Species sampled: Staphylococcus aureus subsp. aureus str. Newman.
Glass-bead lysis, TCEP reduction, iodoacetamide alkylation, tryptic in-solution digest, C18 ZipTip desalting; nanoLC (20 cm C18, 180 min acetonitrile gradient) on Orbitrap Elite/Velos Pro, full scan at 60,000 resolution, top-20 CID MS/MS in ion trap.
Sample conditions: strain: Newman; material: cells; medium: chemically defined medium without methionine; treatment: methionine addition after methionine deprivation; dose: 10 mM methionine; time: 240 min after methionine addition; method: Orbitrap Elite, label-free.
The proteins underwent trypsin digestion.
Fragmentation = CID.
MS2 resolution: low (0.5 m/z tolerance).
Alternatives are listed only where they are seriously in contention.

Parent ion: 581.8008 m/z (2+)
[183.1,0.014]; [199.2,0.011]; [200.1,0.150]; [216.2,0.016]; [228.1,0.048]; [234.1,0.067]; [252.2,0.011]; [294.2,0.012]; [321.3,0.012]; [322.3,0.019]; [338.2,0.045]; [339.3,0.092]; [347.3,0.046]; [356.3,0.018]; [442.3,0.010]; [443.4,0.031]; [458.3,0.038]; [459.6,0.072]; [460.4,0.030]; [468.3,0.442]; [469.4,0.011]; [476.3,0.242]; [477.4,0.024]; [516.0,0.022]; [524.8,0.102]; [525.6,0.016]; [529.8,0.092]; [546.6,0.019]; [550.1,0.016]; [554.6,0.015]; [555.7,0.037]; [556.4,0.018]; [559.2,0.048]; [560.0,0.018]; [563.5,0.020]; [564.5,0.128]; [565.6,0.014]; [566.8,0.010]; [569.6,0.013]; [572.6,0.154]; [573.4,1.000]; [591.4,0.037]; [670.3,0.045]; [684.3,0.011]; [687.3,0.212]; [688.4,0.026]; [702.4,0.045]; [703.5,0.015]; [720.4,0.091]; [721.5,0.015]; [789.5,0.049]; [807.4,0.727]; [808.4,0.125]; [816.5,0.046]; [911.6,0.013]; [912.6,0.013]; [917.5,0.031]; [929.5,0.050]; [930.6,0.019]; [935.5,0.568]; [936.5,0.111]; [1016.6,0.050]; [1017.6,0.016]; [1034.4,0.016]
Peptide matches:
  NIKSEDEISK - confident
Elemental formula: C48H83N13O20
Precursor mass error: -0.6 ppm
Share of listed intensity explained: 68%
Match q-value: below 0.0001
Protein: Uncharacterized peptidase SAV1708 (SAV1708, Q99TF5)
Position in protein: 129-138
Species: Staphylococcus aureus
Precursor neutral mass: 1161.587 Da
Order not shown by the fragments: none
Explained peaks:
[183.1,0.014] (unassigned); [199.2,0.011] (unassigned); [200.1,0.150] (a_2); [216.2,0.016] (unassigned); [228.1,0.048] (b_2); [234.1,0.067] (y_2); [252.2,0.011] (unassigned); [294.2,0.012] (unassigned); [321.3,0.012] (unassigned); [322.3,0.019] (unassigned); [338.2,0.045] (b_3-H2O); [339.3,0.092] (b_3-NH3); [347.3,0.046] (y_3); [356.3,0.018] (unassigned); [442.3,0.010] (unassigned); [443.4,0.031] (b_4); [458.3,0.038] (y_4-H2O); [459.6,0.072] (unassigned); [460.4,0.030] (unassigned); [468.3,0.442] (y_8++); [469.4,0.011] (unassigned); [476.3,0.242] (y_4); [477.4,0.024] (y_4 isotope); [516.0,0.022] (y_9-H2O++); [524.8,0.102] (y_9++); [525.6,0.016] (unassigned); [529.8,0.092] (unassigned); [546.6,0.019] (unassigned); [550.1,0.016] (unassigned); [554.6,0.015] (unassigned); [555.7,0.037] (unassigned); [556.4,0.018] (unassigned); [559.2,0.048] (unassigned); [560.0,0.018] (unassigned); [563.5,0.020] (unassigned); [564.5,0.128] (unassigned); [565.6,0.014] (unassigned); [566.8,0.010] (unassigned); [569.6,0.013] (unassigned); [572.6,0.154] (precursor-H2O++); [573.4,1.000] (unassigned); [591.4,0.037] (y_5); [670.3,0.045] (b_6-NH3); [684.3,0.011] (unassigned); [687.3,0.212] (b_6); [688.4,0.026] (b_6 isotope); [702.4,0.045] (y_6-H2O); [703.5,0.015] (y_6-H2O isotope); [720.4,0.091] (y_6); [721.5,0.015] (y_6 isotope); [789.5,0.049] (y_7-H2O); [807.4,0.727] (y_7); [808.4,0.125] (y_7 isotope); [816.5,0.046] (b_7); [911.6,0.013] (unassigned); [912.6,0.013] (unassigned); [917.5,0.031] (y_8-H2O); [929.5,0.050] (b_8); [930.6,0.019] (b_8 isotope); [935.5,0.568] (y_8); [936.5,0.111] (y_8 isotope); [1016.6,0.050] (b_9); [1017.6,0.016] (b_9 isotope); [1034.4,0.016] (unassigned)